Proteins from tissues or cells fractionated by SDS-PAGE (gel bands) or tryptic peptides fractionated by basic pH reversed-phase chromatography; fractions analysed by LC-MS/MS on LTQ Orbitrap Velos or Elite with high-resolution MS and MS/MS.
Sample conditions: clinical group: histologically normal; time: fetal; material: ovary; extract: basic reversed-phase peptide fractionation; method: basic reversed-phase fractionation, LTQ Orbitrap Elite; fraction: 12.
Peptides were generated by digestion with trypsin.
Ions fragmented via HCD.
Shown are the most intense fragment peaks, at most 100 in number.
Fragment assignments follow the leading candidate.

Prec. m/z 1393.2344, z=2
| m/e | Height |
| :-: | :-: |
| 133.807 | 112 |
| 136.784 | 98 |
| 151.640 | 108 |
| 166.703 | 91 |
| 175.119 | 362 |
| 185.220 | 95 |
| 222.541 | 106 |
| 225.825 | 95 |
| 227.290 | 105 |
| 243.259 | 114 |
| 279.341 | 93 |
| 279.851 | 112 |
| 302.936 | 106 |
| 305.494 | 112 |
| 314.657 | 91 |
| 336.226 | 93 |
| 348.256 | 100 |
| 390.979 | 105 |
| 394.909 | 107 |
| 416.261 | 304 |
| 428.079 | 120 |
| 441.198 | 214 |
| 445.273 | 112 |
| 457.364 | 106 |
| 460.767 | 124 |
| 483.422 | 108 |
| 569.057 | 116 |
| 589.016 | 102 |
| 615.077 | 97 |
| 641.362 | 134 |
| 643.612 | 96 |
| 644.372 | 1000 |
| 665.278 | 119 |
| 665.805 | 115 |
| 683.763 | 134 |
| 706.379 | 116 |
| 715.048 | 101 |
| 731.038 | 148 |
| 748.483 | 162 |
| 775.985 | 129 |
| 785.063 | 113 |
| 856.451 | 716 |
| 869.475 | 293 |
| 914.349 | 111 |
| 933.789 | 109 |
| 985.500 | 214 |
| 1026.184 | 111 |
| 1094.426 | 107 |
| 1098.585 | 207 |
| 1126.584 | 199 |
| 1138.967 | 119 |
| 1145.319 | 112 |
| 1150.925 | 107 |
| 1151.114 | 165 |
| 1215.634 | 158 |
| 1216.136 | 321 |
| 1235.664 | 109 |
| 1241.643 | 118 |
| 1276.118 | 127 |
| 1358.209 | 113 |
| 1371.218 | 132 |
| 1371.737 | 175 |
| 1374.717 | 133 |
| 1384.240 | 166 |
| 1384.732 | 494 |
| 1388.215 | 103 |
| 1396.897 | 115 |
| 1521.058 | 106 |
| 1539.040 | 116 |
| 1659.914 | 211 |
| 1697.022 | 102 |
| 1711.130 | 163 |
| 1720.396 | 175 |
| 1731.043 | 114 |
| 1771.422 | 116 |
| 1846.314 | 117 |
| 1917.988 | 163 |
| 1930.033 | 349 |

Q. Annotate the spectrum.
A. 175.119 y1 +R | 416.261 y3 +LQ | 644.372 y5 +VE | 856.451 y7 +PD | 985.500 y8 +E | 1098.585 y9 +I | 1374.717 y11 +YL | 1659.914 y14 +TLA | 1151.114 y20++ | 1215.634 y21++ +E | 641.362 b5 | 869.475 b7 +VE | 1126.584 b10 +GAE | 706.379 b13++ +TLA | 1930.033 b17 | 1384.240 prec-H2O++ | 1384.732 prec-NH3++ | 441.198 internal EPDV | 1216.136 y21++ 13C

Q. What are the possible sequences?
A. LLEERVEGAETLAYLIEPDVELQR
P(correct): 99%
Alternatives: none found

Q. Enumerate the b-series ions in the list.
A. b5, b7, b10, b13 and b17.

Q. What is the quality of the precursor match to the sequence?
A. By calculation the m/z is 1393.2345, which means an error of -0.1 ppm.

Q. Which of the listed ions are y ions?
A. y1, y3, y5, y7, y8, y9, y11, y14, y20 and y21.

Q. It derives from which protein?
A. Armadillo repeat-containing protein 8 (ARMC8, Q8IUR7), residues 293 to 316.